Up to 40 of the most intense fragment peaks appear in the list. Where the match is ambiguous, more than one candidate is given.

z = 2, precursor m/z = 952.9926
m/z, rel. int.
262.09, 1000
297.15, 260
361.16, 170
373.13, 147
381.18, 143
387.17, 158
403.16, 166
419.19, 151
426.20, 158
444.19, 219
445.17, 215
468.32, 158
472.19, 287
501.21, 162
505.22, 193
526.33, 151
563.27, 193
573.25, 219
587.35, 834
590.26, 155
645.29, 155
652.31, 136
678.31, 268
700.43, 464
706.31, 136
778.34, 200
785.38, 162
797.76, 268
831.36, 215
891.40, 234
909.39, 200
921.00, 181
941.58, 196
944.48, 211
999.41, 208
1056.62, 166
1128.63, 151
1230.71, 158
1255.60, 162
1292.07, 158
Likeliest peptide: NM[+15.9949]VTGASTADAAVILIDAR
How sure: probable
PTMs: oxidation on M2
Formula: C79H137N23O29S
Theoretical neutral mass: 1903.9673 Da
Protein: Multifunctional fusion protein (cysC, A0A0H3C9Q7)
Stretches of unproven order: N1-M2, T4-A6, S7-T8, A11-V13, L15-R19
Labelled peaks: y5 (587.35), y6 (700.43), y9 (941.58), y10 (1056.62), b2 (262.09), b3 (361.16), b6 (590.26), b8 (778.34), b4-H2O (444.19), b4-NH3 (445.17), b5-H2O (501.21), b9-CH4SO (785.38), b9-H2O (831.36), parent-CH4SO^2 (921.00), parent-NH3^2 (944.48)

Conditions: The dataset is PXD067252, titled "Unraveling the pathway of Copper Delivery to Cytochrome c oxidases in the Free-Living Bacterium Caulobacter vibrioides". The biological material was derived from Caulobacter vibrioides NA1000. Experimental condition: strain: NA1000; material: whole cells. Digested with trypsin. The peptides were measured on timsTOF Pro.